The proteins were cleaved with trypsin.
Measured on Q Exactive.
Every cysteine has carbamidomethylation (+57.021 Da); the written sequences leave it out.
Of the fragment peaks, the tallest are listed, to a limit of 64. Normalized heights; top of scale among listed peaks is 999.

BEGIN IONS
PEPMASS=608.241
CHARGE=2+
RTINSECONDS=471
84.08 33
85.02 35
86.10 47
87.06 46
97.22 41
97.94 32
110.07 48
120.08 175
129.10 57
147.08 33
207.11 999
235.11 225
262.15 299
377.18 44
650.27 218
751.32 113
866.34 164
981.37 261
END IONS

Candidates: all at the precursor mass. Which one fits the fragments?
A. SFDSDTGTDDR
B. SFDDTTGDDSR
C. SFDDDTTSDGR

B fits best.

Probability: 99%
Assignments: 207.11 a2, 262.15 y2, 981.37 y9, 235.11 b2, 650.27 y6, 120.08 Imm-F, 866.34 y8, 751.32 y7, 377.18 y3